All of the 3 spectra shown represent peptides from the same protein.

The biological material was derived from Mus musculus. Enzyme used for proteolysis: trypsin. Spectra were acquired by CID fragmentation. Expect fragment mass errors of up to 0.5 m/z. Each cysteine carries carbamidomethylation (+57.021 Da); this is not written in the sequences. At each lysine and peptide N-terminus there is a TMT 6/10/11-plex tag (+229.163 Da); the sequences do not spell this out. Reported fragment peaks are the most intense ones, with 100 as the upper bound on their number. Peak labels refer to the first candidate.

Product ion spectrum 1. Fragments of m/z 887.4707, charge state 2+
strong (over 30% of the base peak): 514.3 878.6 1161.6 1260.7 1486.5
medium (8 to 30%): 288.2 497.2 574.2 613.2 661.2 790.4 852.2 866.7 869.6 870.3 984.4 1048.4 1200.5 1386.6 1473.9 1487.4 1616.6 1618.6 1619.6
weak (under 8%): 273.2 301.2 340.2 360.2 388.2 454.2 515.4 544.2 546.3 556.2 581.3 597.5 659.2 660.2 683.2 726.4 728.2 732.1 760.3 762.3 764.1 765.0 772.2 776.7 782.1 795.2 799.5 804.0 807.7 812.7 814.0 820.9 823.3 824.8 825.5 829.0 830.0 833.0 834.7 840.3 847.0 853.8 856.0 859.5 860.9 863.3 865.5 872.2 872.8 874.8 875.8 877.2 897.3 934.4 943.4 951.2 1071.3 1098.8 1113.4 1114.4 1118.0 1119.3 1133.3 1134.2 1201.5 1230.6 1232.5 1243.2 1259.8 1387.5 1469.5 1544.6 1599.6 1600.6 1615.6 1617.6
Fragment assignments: 288.2 is y2, 514.3 is y4, 613.2 is y5, 726.4 is y6, 897.3 is y8, 984.4 is y9, 1113.4 is y10, 1200.5 is y11, 1386.6 is y12, 1473.9 is y13, 301.2 is b1, 388.2 is b2, 574.2 is b3, 661.2 is b4, 790.4 is b5, 877.2 is b6, 934.4 is b7, 1048.4 is b8, 1161.6 is b9, 1260.7 is b10, 1486.5 is b12, 1599.6 is b13, 497.2 is y4-NH3, 823.3 is y7-NH3, 556.2 is b3-H2O, 772.2 is b5-H2O, 1469.5 is b12-NH3, 273.2 is a1, 360.2 is a2, 546.3 is a3, 762.3 is a5, 878.6 is prec-H2O 2+, 515.4 is y4 M+1, 1114.4 is y10 M+1, 1201.5 is y11 M+1, 1387.5 is y12 M+1, 1487.4 is b12 M+1, 1600.6 is b13 M+1
Interpretation: ASWSESGNLVPELR (0.99)

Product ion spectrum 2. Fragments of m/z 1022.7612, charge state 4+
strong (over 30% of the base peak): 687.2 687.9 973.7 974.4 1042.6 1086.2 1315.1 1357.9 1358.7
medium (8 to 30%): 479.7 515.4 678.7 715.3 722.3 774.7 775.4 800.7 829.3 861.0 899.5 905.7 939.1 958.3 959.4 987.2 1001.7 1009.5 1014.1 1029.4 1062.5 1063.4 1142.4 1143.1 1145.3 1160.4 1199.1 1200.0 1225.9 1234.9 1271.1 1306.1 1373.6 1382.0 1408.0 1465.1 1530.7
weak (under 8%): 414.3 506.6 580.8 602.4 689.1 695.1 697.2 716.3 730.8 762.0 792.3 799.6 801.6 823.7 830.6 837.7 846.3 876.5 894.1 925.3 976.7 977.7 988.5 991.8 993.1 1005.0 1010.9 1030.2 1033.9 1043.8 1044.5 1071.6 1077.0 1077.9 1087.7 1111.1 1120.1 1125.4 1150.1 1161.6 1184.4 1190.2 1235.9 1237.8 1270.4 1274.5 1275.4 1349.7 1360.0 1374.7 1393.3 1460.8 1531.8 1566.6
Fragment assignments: 774.7 is y13 2+, 861.0 is y15 2+, 974.4 is y17 2+, 1042.6 is y18 2+, 1086.2 is y19 2+, 1199.1 is y21 2+, 1234.9 is y22 2+, 1315.1 is y23 2+, 1357.9 is y24 2+, 905.7 is y24 3+, 1408.0 is y25 2+, 1465.1 is y26 2+, 414.3 is b2, 602.4 is b4, 715.3 is b5, 829.3 is b6, 958.3 is b7, 1029.4 is b8, 1160.4 is b9, 1274.5 is b10, 1373.6 is b11, 1071.6 is b18 2+, 1120.1 is b19 2+, 1184.4 is b20 2+, 1271.1 is b22 2+, 899.5 is b23 3+, 1062.5 is b18-H2O 2+, 515.4 is b3 or b8 2+, 687.2 is b11 2+ or a5, 1142.4 is y20 2+ or b9-H2O, 1530.7 is y13-H2O or y27 2+, 716.3 is b5 M+1, 959.4 is b7 M+1, 1030.2 is b8 M+1, 1161.6 is b9 M+1, 1275.4 is b10 M+1, 1374.7 is b11 M+1
Interpretation: AITSLNEAMNVSCALLSHPEGDRPIACTITTSWSR (0.99)

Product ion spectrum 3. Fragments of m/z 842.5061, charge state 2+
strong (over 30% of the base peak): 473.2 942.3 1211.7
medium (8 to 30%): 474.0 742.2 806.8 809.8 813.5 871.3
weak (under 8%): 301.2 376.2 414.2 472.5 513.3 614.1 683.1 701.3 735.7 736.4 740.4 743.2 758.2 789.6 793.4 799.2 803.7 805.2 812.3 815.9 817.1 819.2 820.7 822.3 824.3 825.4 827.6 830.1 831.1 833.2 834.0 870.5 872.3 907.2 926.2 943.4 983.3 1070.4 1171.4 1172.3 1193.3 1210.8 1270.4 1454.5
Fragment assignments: 376.2 is y1, 473.2 is y2, 742.2 is y5, 813.5 is y6, 983.3 is y8, 1070.4 is y9, 1171.4 is y10, 414.2 is b2, 513.3 is b3, 614.1 is b4, 701.3 is b5, 758.2 is b6, 871.3 is b7, 942.3 is b8, 1211.7 is b11, 474.0 is y2 M+1, 743.2 is y5 M+1, 872.3 is b7 M+1, 943.4 is b8 M+1, 1172.3 is y10 M+1
Interpretation: ALVTSGLAPGDPK (0.99)

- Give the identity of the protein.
  Fanconi anemia core complex-associated protein 100 (Faap100, A2ACJ2).

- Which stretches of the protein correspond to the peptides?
  ALVTSGLAPGDPK (255-267), ASWSESGNLVPELR (324-337), AITSLNEAMNVSCALLSHPEGDRPIACTITTSWSR (480-514).

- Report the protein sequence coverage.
  Coverage: 62 of 879 residues, 7%.